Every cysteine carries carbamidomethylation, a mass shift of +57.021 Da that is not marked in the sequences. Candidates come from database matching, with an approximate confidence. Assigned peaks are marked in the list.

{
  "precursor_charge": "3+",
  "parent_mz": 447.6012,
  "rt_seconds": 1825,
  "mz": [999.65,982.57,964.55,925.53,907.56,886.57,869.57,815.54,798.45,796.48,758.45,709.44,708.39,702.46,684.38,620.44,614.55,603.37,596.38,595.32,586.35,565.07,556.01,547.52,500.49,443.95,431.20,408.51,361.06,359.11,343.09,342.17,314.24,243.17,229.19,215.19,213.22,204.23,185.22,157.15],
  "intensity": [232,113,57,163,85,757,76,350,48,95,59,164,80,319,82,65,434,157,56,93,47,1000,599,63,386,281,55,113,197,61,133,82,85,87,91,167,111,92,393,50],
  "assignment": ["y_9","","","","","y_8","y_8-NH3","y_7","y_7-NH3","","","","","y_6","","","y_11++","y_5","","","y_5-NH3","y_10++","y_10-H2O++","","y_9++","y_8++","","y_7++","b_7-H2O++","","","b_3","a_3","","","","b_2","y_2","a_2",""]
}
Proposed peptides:
1. LVELALVRNEGK, 99%
Modified residues: none | Molecular formula: C59H105N17O18 | Error: -0.4 ppm | Matched intensity: 76% | Bond coverage: 8 of 11 | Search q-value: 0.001 | Order not shown by the fragments: R8-E10, G11-K12

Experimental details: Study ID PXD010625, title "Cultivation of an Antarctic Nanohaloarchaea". Conditions of this sample: run type: fraction series; organism: Candidatus Nanohaloarchaeum antarcticus with Halorubrum lacusprofundi (enrichment co-culture); material: cells (whole cell protein extract); extract: SDS-PAGE gel slice, in-gel trypsin digest; fraction: gel slice 52-95 kDa. Enzymatic digestion was performed using trypsin. For these measurements the instrument was Orbitrap Fusion Lumos. Fragment masses are of low resolution, good to about 0.5 m/z.